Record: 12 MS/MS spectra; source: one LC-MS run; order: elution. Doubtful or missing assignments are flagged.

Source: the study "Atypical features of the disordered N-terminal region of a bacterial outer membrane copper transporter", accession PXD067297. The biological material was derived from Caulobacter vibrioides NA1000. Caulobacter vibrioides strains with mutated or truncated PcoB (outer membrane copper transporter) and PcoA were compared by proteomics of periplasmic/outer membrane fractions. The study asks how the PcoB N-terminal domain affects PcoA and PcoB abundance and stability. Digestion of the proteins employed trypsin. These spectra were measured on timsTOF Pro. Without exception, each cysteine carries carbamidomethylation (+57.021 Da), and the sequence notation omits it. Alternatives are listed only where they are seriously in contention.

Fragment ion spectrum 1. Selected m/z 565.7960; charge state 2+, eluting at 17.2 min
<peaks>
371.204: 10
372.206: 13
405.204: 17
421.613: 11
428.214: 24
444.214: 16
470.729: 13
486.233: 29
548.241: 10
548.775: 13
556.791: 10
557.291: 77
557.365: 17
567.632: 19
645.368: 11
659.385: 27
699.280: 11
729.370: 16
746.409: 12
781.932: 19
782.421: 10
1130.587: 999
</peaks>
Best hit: RVDDALNATR - 65%; another sequence or form - 35%
Fragment ions: {"1130.587": "p", "557.291": "p-NH3²⁺", "486.233": "b4", "428.214": "b8²⁺", "444.214": "y4-NH3", "645.368": "y6", "556.791": "p-H2O²⁺", "371.204": "b3"}

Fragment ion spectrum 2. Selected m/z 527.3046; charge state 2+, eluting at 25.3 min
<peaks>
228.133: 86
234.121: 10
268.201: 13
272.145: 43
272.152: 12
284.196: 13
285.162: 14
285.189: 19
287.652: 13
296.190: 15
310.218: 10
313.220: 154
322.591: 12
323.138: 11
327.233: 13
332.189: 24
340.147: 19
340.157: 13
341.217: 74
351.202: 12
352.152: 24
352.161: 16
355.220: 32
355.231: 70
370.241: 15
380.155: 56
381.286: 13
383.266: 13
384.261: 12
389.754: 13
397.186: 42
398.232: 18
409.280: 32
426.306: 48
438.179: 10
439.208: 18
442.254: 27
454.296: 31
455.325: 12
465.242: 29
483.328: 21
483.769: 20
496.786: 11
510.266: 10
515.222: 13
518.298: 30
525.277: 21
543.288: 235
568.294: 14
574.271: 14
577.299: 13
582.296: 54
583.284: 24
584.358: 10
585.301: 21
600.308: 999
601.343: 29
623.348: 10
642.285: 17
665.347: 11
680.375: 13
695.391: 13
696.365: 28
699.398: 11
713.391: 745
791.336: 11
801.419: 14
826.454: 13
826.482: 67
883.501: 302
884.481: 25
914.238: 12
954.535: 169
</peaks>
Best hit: VAGLLGPNGAGK - 99%
Fragment ions: {"600.308": "y7", "713.391": "y8", "883.501": "y10", "543.288": "y6", "954.535": "y11", "313.220": "a4", "228.133": "b3", "341.217": "b4", "355.231": "AGLL internal", "826.482": "y9", "426.306": "a5", "272.145": "y6²⁺", "454.296": "b5", "518.298": "p-H2O²⁺", "696.365": "y8-NH3", "442.254": "y10²⁺", "332.189": "y4", "583.284": "y7-NH3", "284.196": "GLL internal"}

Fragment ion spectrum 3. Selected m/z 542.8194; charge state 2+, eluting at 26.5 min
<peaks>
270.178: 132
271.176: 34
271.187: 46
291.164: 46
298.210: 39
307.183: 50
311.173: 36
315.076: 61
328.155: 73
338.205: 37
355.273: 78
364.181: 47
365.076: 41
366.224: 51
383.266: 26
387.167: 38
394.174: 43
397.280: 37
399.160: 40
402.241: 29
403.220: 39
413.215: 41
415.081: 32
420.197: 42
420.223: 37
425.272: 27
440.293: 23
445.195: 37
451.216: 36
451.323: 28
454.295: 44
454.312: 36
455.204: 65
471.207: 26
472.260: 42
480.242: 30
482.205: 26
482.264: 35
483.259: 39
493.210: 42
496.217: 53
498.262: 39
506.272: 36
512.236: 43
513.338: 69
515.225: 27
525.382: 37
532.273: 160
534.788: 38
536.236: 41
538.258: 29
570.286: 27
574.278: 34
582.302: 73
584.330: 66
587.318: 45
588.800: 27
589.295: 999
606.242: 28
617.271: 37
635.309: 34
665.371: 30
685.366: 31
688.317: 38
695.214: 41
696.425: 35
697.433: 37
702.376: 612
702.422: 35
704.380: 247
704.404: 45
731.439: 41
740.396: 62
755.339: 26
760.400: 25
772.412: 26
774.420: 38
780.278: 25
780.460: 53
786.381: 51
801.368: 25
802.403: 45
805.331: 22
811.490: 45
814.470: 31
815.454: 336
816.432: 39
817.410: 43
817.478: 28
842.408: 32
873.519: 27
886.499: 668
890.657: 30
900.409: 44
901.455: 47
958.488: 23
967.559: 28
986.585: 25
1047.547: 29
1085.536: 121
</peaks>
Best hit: VVAIIGPSGSGK - 99%
Fragment ions: {"589.295": "y7", "886.499": "y10", "702.376": "y8", "815.454": "y9", "532.273": "y6", "270.178": "b3", "355.273": "a4", "291.164": "y3", "298.210": "AII internal", "397.280": "VAII internal", "967.559": "y11-H2O", "383.266": "b4"}

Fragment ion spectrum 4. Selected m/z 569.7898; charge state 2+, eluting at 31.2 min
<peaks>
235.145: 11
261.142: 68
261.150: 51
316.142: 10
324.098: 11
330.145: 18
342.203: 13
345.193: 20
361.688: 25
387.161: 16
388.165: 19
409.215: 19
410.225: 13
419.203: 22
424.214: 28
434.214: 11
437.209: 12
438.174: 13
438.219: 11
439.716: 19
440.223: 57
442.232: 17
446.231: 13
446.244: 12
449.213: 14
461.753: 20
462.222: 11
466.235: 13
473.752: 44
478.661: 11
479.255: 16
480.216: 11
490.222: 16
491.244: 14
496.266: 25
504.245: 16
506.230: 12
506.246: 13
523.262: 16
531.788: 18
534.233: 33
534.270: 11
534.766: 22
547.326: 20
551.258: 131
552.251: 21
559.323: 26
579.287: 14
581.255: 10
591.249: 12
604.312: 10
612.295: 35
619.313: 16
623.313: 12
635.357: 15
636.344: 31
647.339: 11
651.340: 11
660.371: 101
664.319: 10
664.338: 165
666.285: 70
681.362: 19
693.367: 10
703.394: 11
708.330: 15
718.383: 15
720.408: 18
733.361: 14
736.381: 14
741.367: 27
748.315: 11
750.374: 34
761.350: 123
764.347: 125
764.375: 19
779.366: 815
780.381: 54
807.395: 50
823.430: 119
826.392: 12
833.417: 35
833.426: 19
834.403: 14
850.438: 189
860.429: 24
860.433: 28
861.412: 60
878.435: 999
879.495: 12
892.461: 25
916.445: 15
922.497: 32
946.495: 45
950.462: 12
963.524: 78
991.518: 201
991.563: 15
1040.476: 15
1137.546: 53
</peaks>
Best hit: LGEHNIDVLE - 99%
Fragment ions: {"878.435": "b8", "779.366": "b7", "991.518": "b9", "850.438": "a8", "664.338": "b6", "551.258": "b5", "761.350": "b7-H2O", "963.524": "a9", "261.142": "y2", "861.412": "b8-NH3", "534.233": "b5-NH3", "636.344": "a6", "496.266": "b9²⁺", "860.429": "b8-H2O", "419.203": "b4-H2O", "439.716": "b8²⁺", "504.245": "y9-H2O²⁺", "523.262": "a5", "342.203": "y3-H2O", "438.174": "GEHN internal", "437.209": "b4", "950.462": "y8-H2O", "480.216": "HNID internal"}

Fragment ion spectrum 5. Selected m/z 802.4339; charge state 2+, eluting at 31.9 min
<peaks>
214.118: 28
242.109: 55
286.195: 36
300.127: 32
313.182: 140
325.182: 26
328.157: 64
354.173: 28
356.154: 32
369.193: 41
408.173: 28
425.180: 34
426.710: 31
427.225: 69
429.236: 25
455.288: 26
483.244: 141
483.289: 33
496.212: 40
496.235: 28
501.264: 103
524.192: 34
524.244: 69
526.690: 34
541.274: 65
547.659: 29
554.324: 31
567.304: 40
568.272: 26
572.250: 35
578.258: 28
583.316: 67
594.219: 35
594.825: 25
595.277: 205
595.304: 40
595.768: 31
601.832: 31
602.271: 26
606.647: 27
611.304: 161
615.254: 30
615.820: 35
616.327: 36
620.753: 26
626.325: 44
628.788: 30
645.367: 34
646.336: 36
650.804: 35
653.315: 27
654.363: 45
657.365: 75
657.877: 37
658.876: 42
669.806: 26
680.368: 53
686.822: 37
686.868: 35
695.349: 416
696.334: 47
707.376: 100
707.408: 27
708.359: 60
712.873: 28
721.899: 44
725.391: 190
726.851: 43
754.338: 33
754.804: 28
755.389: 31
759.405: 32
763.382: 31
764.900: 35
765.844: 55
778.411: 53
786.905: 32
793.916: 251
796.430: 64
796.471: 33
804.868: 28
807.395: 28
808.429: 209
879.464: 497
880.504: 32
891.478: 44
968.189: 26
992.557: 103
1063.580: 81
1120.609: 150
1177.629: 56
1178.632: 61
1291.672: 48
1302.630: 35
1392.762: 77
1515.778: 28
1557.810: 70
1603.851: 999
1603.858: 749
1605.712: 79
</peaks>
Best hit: VNVNGGAIAIGHPIGASG - 99%
Fragment ions: {"1603.851": "p", "879.464": "y10", "695.349": "y8", "793.916": "p-NH3²⁺", "808.429": "y9", "595.277": "b7-NH3", "725.391": "b8", "1120.609": "y13", "313.182": "b3", "501.264": "y6", "992.557": "y11", "707.376": "b8-H2O", "1063.580": "y12", "657.365": "b14²⁺", "427.225": "b4", "524.244": "b6-NH3", "541.274": "b6", "796.430": "b9", "1178.632": "y14 M+1", "708.359": "b8-NH3", "1177.629": "y14", "778.411": "b9-H2O", "1291.672": "y15", "646.336": "y15²⁺", "686.868": "y16-H2O²⁺", "764.900": "b17²⁺", "300.127": "NGGA internal", "214.118": "b2", "712.873": "b16-NH3²⁺"}

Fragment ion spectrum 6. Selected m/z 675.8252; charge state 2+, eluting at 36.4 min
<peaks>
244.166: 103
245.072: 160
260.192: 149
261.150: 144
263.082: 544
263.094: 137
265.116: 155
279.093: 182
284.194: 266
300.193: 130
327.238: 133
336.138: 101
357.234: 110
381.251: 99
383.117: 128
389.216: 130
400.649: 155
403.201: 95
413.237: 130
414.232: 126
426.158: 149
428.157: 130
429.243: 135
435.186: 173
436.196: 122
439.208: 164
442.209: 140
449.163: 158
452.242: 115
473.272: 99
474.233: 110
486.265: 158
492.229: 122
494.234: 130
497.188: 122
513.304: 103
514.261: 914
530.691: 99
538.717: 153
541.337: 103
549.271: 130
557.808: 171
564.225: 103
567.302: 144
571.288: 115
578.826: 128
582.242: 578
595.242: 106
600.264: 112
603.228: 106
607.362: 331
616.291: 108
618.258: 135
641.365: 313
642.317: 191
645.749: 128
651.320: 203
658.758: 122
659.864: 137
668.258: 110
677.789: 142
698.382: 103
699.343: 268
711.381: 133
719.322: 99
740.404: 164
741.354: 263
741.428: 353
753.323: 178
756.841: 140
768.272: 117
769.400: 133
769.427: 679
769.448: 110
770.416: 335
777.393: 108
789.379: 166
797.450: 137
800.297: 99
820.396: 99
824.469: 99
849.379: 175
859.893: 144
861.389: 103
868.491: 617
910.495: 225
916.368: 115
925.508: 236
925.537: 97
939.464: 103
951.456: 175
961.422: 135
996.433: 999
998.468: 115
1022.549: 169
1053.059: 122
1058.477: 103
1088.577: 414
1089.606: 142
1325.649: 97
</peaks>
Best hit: LIGAPPGYVGYDE - 90%
Fragment ions: {"996.433": "y9", "769.427": "b8", "868.491": "b9", "582.242": "y5", "263.082": "y2", "1088.577": "b11", "741.428": "a8", "284.194": "b3", "925.508": "b10", "435.186": "VGYD internal", "245.072": "y2-H2O", "426.158": "y3", "571.288": "PPGYVG internal", "474.233": "PGYVG internal", "564.225": "y5-H2O"}

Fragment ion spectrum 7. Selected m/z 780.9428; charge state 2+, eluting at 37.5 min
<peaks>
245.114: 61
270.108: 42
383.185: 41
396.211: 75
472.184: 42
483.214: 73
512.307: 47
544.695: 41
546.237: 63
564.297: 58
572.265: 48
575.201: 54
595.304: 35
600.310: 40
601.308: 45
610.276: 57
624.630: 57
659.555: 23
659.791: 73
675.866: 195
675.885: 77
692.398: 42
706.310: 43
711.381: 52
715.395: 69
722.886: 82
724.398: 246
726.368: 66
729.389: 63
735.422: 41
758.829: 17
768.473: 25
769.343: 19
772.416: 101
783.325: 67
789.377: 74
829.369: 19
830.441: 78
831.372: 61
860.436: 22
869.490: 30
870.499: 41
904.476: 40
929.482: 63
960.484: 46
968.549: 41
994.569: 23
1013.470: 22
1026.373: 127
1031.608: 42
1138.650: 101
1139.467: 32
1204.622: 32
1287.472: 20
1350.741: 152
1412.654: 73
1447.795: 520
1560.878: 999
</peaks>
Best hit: LPPN[Deamidated]GIVGVIGPNGAGK - 55%; another sequence or form - 45%
Fragment ions: {"1560.878": "p", "1447.795": "y16", "724.398": "y16²⁺", "675.866": "y15²⁺", "1350.741": "y15", "772.416": "p-NH3²⁺", "1138.650": "y13", "270.108": "PN[Deamidated]G internal", "692.398": "b7", "968.549": "y11", "600.310": "y7", "869.490": "y10"}

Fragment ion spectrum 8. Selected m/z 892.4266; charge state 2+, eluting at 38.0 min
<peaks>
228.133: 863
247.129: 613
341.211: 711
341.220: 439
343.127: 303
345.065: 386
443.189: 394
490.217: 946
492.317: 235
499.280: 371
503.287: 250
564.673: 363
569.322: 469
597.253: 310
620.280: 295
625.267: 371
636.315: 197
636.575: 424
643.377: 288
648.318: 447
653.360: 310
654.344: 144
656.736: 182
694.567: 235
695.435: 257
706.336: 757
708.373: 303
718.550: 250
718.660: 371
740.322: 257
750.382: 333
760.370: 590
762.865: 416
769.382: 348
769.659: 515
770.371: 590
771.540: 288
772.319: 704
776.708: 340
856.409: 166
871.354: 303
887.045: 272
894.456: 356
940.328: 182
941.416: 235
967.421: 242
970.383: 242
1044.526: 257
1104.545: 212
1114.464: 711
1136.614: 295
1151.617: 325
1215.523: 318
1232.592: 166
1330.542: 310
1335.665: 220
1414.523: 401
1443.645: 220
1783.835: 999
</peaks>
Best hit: INIIDTPGHADFGGEVE - 90%
Fragment ions: {"490.217": "y5", "228.133": "b2", "1114.464": "y11", "247.129": "y2", "760.370": "b15-H2O²⁺", "569.322": "b5", "341.220": "b3", "769.382": "b15²⁺", "1215.523": "y12", "653.360": "b6-NH3", "1330.542": "y13", "1443.645": "y14"}

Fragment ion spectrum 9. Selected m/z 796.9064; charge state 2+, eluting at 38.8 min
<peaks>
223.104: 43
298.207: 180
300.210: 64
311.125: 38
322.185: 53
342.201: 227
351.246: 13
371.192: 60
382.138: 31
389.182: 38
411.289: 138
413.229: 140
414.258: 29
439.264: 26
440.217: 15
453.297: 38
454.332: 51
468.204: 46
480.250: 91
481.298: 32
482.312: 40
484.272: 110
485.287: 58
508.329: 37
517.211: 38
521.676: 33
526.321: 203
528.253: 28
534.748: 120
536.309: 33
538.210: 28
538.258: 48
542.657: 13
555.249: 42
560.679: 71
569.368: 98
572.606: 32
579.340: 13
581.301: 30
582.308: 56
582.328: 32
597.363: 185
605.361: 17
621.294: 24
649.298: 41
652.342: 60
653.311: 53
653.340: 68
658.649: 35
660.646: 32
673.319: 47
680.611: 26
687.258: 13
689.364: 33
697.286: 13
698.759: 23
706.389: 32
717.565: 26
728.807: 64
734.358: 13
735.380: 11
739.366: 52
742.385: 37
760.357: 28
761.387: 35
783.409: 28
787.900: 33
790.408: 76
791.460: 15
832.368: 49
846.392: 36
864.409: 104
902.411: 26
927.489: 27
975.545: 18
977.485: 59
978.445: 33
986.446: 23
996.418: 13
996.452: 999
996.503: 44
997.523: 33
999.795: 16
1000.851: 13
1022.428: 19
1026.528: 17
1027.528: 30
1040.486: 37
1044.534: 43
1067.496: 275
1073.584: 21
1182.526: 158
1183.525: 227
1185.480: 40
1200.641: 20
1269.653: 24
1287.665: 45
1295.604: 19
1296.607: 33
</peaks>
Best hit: AILLDAPCSATGTFR - 99%
Fragment ions: {"996.452": "y9", "1067.496": "y10", "342.201": "LLD internal", "1183.525": "y11 M+1", "526.321": "b5", "597.363": "b6", "298.207": "b3", "1182.526": "y11", "411.289": "b4", "480.250": "y4", "652.342": "y6", "322.185": "y2", "739.366": "y7", "761.387": "y14²⁺", "978.445": "y9-H2O", "787.900": "p-H2O²⁺", "581.301": "y5", "1295.604": "y12", "579.340": "b6-H2O"}

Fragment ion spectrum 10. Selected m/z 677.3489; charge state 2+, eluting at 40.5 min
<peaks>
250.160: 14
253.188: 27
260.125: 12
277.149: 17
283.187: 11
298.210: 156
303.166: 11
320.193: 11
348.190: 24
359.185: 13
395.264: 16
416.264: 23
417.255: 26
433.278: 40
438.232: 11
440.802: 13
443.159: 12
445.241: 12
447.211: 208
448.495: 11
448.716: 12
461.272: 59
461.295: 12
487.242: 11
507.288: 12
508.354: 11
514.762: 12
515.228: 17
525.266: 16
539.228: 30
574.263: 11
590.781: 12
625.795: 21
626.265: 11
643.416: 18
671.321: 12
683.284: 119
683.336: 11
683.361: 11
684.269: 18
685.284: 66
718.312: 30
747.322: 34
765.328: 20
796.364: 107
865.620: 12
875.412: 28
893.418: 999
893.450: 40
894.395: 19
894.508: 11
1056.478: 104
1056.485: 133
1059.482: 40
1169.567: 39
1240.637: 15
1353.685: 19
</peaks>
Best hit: LALYPLGSCTMK - 99%
Fragment ions: {"893.418": "y8", "447.211": "y8²⁺", "298.210": "b3", "1056.485": "y9", "683.284": "y6", "796.364": "y7", "461.272": "b4", "433.278": "a4", "1169.567": "y10", "539.228": "y4", "875.412": "y8-H2O", "348.190": "ALY internal", "1353.685": "p", "515.228": "PLGSC internal", "445.241": "ALYP internal", "626.265": "y5"}

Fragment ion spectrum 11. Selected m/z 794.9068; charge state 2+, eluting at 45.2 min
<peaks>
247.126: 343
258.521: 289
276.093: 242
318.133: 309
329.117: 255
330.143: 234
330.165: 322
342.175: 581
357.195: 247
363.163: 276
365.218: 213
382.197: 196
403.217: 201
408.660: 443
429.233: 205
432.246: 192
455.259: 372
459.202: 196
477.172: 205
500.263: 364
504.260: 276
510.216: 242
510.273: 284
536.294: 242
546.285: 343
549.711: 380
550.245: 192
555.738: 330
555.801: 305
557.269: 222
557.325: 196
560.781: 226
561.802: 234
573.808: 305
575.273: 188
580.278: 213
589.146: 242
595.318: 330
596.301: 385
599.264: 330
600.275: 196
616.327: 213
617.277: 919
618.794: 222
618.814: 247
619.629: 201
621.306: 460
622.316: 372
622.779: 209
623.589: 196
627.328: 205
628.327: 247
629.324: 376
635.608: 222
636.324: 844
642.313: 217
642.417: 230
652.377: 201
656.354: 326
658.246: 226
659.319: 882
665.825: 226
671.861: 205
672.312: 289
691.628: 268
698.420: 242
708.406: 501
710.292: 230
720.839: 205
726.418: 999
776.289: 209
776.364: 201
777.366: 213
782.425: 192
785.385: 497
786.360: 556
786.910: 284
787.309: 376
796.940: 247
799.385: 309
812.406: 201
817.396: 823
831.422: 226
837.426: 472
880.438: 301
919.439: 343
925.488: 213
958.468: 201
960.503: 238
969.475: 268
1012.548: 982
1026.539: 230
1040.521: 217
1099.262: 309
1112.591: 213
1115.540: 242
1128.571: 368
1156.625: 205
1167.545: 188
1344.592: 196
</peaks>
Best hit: VNQIGTLSETIDAVE - 99%
Fragment ions: {"726.418": "b7", "342.175": "b3", "708.406": "b7-H2O", "596.301": "b6-NH3", "629.324": "y6-H2O", "455.259": "b4", "247.126": "y2", "546.285": "y5", "595.318": "b6-H2O", "698.420": "a7", "1156.625": "b11", "776.364": "y7", "958.468": "y9-H2O"}

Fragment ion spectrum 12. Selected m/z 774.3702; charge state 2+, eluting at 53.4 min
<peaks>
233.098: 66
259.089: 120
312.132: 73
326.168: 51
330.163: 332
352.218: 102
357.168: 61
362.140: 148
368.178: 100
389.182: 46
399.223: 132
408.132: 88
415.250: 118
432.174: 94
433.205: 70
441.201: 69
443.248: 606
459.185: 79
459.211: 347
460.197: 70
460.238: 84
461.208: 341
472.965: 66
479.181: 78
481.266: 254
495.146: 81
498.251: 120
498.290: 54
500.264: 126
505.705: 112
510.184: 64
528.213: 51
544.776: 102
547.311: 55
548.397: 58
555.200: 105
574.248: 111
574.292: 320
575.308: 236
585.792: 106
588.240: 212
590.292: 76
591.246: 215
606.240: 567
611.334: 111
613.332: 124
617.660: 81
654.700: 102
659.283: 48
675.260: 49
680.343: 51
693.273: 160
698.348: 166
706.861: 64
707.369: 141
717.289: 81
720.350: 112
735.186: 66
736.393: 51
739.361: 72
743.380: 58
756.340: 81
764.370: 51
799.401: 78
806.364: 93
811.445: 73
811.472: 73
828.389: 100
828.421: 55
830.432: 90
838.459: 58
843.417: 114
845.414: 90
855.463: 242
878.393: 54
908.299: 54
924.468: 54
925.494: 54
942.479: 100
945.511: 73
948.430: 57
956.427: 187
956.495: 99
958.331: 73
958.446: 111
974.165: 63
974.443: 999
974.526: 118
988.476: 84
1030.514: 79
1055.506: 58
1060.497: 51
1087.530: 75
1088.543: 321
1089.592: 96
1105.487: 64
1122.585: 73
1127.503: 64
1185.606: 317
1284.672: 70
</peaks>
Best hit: TDILMPALSPTMEE - 90%
Fragment ions: {"974.443": "y9", "443.248": "b4", "606.240": "y5", "330.163": "b3", "574.292": "b5", "855.463": "b8", "588.240": "y5-H2O", "956.427": "y9-H2O", "693.273": "y6", "399.223": "LSPT internal", "259.089": "y2-H2O", "415.250": "a4", "942.479": "b9", "806.364": "y7", "459.185": "PTME internal", "1122.585": "b11-H2O", "1105.487": "y10", "924.468": "b9-H2O", "675.260": "y6-H2O"}